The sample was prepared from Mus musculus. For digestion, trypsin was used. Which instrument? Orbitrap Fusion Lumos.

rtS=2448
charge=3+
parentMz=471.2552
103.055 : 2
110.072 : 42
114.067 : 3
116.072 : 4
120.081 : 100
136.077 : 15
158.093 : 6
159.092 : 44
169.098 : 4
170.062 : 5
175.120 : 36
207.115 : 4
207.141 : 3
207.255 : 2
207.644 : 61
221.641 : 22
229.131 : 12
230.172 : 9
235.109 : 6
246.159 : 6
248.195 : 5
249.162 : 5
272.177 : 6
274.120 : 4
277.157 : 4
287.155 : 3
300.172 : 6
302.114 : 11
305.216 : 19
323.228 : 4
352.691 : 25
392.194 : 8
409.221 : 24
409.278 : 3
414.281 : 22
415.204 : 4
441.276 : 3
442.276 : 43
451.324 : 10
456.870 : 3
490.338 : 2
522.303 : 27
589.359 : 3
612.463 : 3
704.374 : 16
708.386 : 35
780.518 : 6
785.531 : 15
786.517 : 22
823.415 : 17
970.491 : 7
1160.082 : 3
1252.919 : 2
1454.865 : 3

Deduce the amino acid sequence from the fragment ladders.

Precursor neutral mass is 1410.744 Da (m/z 471.2552, charge state 3+).

The y ions, taken from the C-terminus, build up from water plus a proton (19.018):
y1 175.120: +156.102 = R
y2 246.159: +71.039 = A
y3 409.221: +163.062 = Y
y4 522.303: +113.082 = L/I
y5 708.386: +186.083 = W
y6 823.415: +115.029 = D
y7 970.491: +147.076 = F
Subtract the last y ion from the whole peptide (MH+): 441.26 = H with the terminal +304.21

From the N-terminus, the b series, with one proton (1.007) as its origin:
b1 442.276: +441.269 = H with the terminal +304.21
b3 704.374: +262.098 = a gap consistent with D + F, or M + M

Result: [TMTpro]-HFDWLYAR, 1410.737 Da (calculated). The masses do not tell L from I, so that choice is not read from the ladders.

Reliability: 99%
Assignments:
110.072: imm H
120.081: imm F
136.077: imm Y
158.093: y1-NH3
159.092: imm W
175.120: y1
207.115: int YA-CO
221.641: b1^2
229.131: y2-NH3
235.109: int YA
246.159: y2
249.162: int LY-CO
272.177: int WL-CO
274.120: int DW-CO
277.157: int LY
300.172: int WL
302.114: int DW
305.216: cleaved tag
352.691: b3^2
392.194: y3-NH3
409.221: y3
414.281: a1
442.276: b1
522.303: y4
704.374: b3
708.386: y5
823.415: y6
970.491: y7